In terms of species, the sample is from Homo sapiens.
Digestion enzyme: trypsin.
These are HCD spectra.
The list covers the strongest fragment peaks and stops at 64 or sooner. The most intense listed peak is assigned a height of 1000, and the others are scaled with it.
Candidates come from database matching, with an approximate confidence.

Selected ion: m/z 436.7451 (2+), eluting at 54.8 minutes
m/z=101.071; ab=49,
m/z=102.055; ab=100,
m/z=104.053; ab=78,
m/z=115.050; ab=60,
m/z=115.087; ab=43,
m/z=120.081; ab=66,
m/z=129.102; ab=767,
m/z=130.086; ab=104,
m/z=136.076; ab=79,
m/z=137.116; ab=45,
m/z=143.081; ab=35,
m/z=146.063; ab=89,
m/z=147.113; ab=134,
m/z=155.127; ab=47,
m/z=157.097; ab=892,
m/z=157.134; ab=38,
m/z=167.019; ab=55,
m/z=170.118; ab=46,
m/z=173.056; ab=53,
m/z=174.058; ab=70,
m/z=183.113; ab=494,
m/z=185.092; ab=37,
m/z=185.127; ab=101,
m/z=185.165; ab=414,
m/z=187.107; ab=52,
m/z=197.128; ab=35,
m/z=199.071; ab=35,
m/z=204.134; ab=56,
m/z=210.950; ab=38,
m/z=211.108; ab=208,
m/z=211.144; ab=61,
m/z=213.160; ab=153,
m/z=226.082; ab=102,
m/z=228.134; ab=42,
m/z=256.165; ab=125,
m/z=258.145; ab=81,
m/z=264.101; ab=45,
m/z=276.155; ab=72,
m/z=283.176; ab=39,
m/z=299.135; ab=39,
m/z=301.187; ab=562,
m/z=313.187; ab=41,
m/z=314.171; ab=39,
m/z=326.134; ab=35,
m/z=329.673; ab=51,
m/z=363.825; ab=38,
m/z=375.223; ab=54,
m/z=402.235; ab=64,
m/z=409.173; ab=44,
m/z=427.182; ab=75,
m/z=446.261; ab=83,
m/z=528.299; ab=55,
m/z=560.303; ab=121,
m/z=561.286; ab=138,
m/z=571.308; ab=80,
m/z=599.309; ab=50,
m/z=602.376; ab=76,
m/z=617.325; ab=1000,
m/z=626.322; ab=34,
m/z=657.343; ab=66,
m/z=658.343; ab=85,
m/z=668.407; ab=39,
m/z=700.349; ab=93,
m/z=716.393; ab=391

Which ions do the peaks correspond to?
147.113 is y1 +K, 204.134 is y2 +G, 301.187 is y3 +P, 402.235 is y4 +T, 560.303 is y6 +GT, 617.325 is y7 +G, 716.393 is y8 +V, 157.097 is b1 +(+43.01)-L, 256.165 is b2 +V, 313.187 is b3 +G, 130.086 is y1-NH3, 187.107 is y2-NH3, 283.176 is y3-H2O, 599.309 is y7-H2O, 129.102 is a1, 115.050 is int(GG)

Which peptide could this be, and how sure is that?
(+43.01)-LVGGTTPGK
How sure: 0.99

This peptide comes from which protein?
Succinate--CoA ligase [ADP/GDP-forming] subunit alpha, mitochondrial (SUCLG1, P53597), residues 82 to 90.